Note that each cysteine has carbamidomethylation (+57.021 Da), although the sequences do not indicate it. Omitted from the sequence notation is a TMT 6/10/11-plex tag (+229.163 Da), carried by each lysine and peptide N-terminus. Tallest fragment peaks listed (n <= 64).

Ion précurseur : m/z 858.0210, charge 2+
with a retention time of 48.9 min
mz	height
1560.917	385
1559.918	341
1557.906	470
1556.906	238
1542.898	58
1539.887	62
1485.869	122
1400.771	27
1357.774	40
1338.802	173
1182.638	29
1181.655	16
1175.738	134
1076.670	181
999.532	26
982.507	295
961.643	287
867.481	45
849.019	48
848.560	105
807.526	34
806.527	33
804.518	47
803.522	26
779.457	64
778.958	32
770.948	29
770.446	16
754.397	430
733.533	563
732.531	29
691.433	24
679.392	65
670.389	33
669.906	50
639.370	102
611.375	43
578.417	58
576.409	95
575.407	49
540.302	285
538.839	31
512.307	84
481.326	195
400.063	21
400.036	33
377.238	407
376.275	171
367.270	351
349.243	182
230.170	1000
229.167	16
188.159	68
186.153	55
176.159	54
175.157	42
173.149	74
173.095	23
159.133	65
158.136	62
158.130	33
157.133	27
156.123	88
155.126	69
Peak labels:
mz,ion
376.275,y1
733.533,y2
848.560,y3
961.643,y4
481.326,y4++
1076.670,y5
538.839,y5++
1175.738,y6
1338.802,y7
669.906,y7++
377.238,b1
540.302,b2
639.370,b3
754.397,b4
867.481,b5
982.507,b6
670.389,b7++
349.243,a1
512.307,a2
611.375,a3
849.019,prec-H2O++
230.170,cleaved tag
Match: FYVDLDKK
Probability: 0.99
Chemical formula: C73[13C]12H134N13[15N]3O20
Calculated monoisotopic mass: 1714.0274 Da
Mass error: +0.0 ppm
Intensity explained: 58%
Backbone bonds with an ion: 7 of 7
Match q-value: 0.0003
Observed mass: 1714.027 Da
Order not fixed by the main ion series: none

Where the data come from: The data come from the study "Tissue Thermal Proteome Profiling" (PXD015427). Taxonomy: Rattus norvegicus. For digestion, trypsin was used. The mass spectrometer used was Q Exactive, with HCD as the fragmentation method.